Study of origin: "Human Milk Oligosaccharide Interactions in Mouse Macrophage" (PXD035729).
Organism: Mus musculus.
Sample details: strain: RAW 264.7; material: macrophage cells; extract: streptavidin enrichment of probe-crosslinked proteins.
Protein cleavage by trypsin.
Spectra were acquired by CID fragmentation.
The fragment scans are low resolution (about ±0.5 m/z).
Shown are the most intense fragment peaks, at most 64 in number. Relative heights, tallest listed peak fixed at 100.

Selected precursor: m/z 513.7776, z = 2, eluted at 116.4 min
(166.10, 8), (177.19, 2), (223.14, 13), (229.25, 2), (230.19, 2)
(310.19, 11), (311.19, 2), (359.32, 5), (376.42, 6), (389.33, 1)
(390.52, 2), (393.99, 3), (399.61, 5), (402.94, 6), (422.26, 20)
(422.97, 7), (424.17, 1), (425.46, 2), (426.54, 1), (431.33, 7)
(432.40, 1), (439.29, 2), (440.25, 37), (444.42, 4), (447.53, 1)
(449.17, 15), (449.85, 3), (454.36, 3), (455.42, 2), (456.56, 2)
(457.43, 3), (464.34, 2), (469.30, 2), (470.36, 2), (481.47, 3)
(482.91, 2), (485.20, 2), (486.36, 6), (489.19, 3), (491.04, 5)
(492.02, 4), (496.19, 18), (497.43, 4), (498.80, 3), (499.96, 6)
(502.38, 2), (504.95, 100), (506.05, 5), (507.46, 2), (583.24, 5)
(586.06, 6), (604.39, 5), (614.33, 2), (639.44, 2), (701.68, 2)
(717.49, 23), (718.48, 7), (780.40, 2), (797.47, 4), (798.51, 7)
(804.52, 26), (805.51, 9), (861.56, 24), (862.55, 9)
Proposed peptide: [TMT6plex]-TIC[Carbamidomethyl]LSGF
Confidence in the match: fairly high
Modifications: a TMT 6/10/11-plex tag on the N-terminus and carbamidomethylation on C3
Elemental formula: C43[13C]4H76N9[15N]O13S
Theoretical neutral mass: 1025.5419 Da
Backbone bonds with an ion: 5 of 6
Protein: Cathepsin D (Ctsd, P18242)
Residues: 362-368
Measured neutral mass: 1025.541 Da
Specificity: one end was not made by the enzyme
Order not shown by the fragments: T1-I2
Explained peaks: y1 at 166.10; y2 at 223.14; y3 at 310.19; y5 at 583.24; b2 at 444.42; b3 at 604.39; b4 at 717.49; b5 at 804.52; b6 at 861.56; parent-H2O 2+ at 504.95; b4 M+1 at 718.48; b5 M+1 at 805.51; b6 M+1 at 862.55